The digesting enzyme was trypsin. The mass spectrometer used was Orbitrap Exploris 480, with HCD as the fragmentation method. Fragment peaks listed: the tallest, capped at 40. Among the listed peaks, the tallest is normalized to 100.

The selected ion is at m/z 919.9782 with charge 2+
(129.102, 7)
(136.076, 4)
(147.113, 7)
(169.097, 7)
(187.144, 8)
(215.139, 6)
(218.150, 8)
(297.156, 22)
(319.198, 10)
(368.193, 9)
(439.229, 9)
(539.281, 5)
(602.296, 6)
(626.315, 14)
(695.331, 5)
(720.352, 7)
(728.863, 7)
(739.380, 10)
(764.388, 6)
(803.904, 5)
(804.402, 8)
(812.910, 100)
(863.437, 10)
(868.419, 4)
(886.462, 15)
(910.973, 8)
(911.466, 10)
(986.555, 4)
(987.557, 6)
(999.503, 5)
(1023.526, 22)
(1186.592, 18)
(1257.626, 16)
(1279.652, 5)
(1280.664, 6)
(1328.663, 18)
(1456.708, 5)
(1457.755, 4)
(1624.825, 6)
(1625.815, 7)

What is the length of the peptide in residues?
Peptide length = 17 residues.

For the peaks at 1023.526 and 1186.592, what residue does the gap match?
Gap of 163.066 observed, consistent with residue mass 163.063 for tyrosine (Y).

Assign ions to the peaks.
| m/z | ion |
|---|---|
| 147.11 | y1 +K |
| 218.15 | y2 +A |
| 319.20 | y3 +T |
| 539.28 | y5 +GY |
| 626.32 | y6 +S |
| 886.46 | y8 +FI |
| 1023.53 | y9 +H |
| 1186.59 | y10 +Y |
| 1257.63 | y11 +A |
| 1328.66 | y12 +A |
| 1456.71 | y13 +Q |
| 728.86 | y13²⁺ |
| 764.39 | y14²⁺ +A |
| 1624.83 | y15 +P |
| 812.91 | y15²⁺ |
| 863.44 | y16²⁺ +T |
| 215.14 | b2 +LT |
| 129.10 | y1-H2O |
| 720.35 | y13-NH3²⁺ |
| 803.90 | y15-H2O²⁺ |
| 804.40 | y15-NH3²⁺ |
| 187.14 | a2 |
| 910.97 | precursor-H2O²⁺ |
| 911.47 | precursor-NH3²⁺ |
| 169.10 | internal PA |
| 297.16 | internal PAQ |
| 368.19 | internal PAQA |
| 439.23 | internal PAQAA |
| 602.30 | internal PAQAAY |
| 136.08 | imm Y |
| 1625.82 | y15 M+1 |

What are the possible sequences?
LTPAQAAYHFISGYTAK (99%)

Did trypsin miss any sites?
Count: 0.

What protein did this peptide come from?
Phosphoenolpyruvate carboxykinase (ATP) (pckA, F0RDJ9, Cellulophaga lytica), residues 363 to 379.

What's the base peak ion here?
The annotation at m/z 812.910 is y15²⁺, which stands for the last 15 residues (PAQAAYHFISGYTAK), charge 2+.

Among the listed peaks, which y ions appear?
y1, y2, y3, y5, y6, y8, y9, y10, y11, y12, y13, y14, y15 and y16.